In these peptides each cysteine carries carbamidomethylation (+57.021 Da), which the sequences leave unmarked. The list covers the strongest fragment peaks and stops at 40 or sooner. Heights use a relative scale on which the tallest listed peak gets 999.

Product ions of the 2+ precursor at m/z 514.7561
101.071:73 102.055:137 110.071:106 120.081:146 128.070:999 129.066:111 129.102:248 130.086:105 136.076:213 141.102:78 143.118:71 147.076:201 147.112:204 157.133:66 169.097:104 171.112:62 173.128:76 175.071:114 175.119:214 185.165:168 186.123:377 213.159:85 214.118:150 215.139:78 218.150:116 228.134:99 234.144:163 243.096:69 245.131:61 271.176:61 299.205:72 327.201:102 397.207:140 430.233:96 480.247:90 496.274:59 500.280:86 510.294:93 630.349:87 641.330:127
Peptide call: SSNVMLYSK - 0.99
Elemental formula: C44H73N11O15S | Calculated monoisotopic mass: 1027.5008 Da | Cleavages seen: 6 of 8 | Cleavage: one end was not made by the enzyme | Order taken from the database: N3-V4
Marked peaks:
m/z 147.11: y1
m/z 234.14: y2
m/z 397.21: y3
m/z 510.29: y4
m/z 641.33: y5
m/z 175.07: b2
m/z 129.10: y1-H2O
m/z 130.09: y1-NH3
m/z 147.08: a2
m/z 136.08: Y immonium

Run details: This sample is of Arabidopsis thaliana origin. Conditions of this sample: genotype: FER-GFP transgenic; treatment: FER-GFP pull-down. Digest: trypsin. The mass spectrometer used was Q Exactive Plus, with HCD as the fragmentation method.